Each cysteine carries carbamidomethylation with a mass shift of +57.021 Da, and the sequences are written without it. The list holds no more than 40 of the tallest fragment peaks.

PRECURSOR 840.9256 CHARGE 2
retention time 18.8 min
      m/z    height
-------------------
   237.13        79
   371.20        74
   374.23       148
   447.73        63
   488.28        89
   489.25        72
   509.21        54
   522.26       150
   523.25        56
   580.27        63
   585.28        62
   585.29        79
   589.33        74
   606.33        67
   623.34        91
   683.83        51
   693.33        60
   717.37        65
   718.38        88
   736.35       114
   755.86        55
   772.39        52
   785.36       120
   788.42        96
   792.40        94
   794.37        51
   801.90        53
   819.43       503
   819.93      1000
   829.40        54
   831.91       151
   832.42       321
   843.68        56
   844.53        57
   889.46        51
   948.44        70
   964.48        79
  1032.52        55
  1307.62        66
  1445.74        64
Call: HVGDLGNVTAGK[Carbamyl]DGVAK (strong)
Molecular formula: C70H117N23O25
Precursor error: -13.3 ppm
Intensity explained: 30%
Bonds covered: 8 of 16
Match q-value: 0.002
Precursor neutral mass: 1679.837 Da
Order not fixed by the main ion series: G3-L5, G6-N7, G11-D13, G14-K17
What each peak is: 374.23 (y4), 717.37 (y7 +GK[Carbamyl]D), 788.42 (y8 +A), 889.46 (y9 +T), 772.39 (y16(2+)), 237.13 (b2 +HV), 522.26 (b5 +GDL), 693.33 (b7 +GN), 792.40 (b8 +V), 964.48 (b10 +TA), 1307.62 (b13 +GK[Carbamyl]D), 831.91 (precursor-H2O(2+)), 832.42 (precursor-NH3(2+))

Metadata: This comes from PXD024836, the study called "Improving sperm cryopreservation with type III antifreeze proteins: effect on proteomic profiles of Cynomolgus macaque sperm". Conditions of this sample: organism: Macaca fascicularis; material: sperm. Digested with trypsin. Recorded on timsTOF Pro.